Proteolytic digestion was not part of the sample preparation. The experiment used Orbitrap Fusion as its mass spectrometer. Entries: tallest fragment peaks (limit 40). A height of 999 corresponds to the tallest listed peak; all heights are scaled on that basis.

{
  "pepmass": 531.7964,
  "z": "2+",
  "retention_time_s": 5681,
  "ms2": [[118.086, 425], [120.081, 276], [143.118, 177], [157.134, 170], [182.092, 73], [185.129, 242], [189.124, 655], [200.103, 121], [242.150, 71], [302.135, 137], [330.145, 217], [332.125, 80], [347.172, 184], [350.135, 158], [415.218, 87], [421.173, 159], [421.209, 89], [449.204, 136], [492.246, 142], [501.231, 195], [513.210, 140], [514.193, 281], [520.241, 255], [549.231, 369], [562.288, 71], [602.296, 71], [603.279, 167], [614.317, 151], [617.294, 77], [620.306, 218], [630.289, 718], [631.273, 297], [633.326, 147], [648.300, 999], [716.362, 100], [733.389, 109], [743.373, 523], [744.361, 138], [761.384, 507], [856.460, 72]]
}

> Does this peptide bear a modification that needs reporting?
No reportable modification.

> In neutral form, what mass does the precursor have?
1061.578 Da, which is the difference m/z − 1.00728 multiplied by 2.

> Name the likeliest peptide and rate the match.
QAFSDVILAV
Confidence: 99%

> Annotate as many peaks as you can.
[(118.086, "y1"), (120.081, "immonium F"), (157.134, "internal LA-CO"), (182.092, "b2-H2O"), (185.129, "internal LA"), (189.124, "y2"), (200.103, "b2"), (302.135, "internal SDV"), (330.145, "b3-NH3"), (332.125, "internal FSD-H2O"), (347.172, "b3"), (350.135, "internal FSD"), (415.218, "internal SDVI"), (421.173, "internal AFSD"), (449.204, "internal FSDV"), (549.231, "b5"), (620.306, "a6"), (630.289, "b6-H2O"), (631.273, "b6-NH3"), (648.300, "b6"), (733.389, "a7"), (743.373, "b7-H2O"), (744.361, "b7-NH3"), (761.384, "b7"), (856.460, "b8-H2O")]

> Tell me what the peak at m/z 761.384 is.
That peak, m/z 761.384, is b7: the first 7 residues (QAFSDVI), charge 1+.

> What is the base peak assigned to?
At m/z 648.300 the ion is b6, which denotes the first 6 residues (QAFSDV), charge 1+.